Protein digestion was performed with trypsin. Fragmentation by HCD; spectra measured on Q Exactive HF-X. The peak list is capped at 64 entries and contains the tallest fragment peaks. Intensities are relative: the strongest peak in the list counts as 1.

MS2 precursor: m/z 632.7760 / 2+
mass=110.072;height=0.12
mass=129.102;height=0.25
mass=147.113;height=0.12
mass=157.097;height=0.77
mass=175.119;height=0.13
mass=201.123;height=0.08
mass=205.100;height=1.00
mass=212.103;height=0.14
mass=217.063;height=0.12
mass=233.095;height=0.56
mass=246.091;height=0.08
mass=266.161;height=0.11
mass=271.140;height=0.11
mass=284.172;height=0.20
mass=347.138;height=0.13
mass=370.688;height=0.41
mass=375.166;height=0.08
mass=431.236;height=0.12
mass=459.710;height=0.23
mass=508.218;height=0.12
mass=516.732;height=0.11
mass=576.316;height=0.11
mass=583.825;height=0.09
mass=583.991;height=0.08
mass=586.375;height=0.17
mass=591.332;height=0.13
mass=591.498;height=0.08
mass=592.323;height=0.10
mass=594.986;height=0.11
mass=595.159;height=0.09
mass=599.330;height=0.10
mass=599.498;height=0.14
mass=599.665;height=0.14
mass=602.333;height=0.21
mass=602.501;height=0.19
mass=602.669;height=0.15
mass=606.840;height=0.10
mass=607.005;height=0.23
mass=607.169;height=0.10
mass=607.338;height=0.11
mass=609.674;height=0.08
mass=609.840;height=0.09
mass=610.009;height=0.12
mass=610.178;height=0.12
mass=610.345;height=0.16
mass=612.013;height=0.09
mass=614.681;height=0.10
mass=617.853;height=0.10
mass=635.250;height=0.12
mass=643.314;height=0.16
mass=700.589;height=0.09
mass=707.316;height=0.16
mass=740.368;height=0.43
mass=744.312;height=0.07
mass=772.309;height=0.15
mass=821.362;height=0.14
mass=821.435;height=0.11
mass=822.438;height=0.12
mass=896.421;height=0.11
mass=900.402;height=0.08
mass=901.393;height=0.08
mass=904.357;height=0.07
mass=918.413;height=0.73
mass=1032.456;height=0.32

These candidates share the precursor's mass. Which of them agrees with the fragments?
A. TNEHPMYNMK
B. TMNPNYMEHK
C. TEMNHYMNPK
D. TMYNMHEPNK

Option B, TMNPNYMEHK.

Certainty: 0.99
Peak annotations: 205.100 [a2]; 918.413 [y7]; 233.095 [b2]; 1032.456 [y8]; 129.102 [y1-H2O]; 459.710 [y7²⁺]; 284.172 [y2]; 707.316 [y5]; 772.309 [internal-PNYMEH]; 821.362 [y6]; 347.138 [b3]; 110.072 [Imm-H]; 508.218 [y8-NH3²⁺]; 635.250 [internal-PNYME]; 147.113 [y1]; 516.732 [y8²⁺]; 266.161 [y2-H2O]; 900.402 [y7-H2O]; 375.166 [internal-PNY]; 901.393 [y7-NH3]